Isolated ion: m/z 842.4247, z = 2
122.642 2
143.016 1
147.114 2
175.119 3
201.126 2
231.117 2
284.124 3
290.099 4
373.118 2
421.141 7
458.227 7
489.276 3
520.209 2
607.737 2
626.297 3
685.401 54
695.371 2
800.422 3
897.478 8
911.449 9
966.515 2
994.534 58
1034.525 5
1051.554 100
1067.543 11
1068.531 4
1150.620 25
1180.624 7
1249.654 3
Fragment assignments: 175.119: y1, 489.276: y4, 685.401: y6, 800.422: y7, 897.478: y8, 994.534: y9, 1051.554: y10, 1150.620: y11, 201.126: b2, 1034.525: y10-NH3, 231.117: MV internal, 290.099: SSD internal, 421.141: SSDM internal
Call: ISSDMVGPPDPVSNLR 0.99
Mods: none
Monoisotopic mass: 1682.8298 Da
Precursor mass error: +3.0 ppm
Explained intensity: 82%
Cleavages seen: 9 of 15
Neutral mass: 1682.835 Da

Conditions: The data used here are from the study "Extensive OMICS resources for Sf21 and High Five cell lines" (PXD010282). Species listed for the study: Spodoptera frugiperda and Trichoplusia ni. Experimental condition: strain: High Five; material: cells; extract: tryptic peptides, high pH reversed-phase prefractionated; method: MaxQuant Andromeda peak list, HCD FTMS. Digestion of the proteins employed trypsin. Processing: isotope clusters collapsed and converted to charge 1; other peaks left as measured.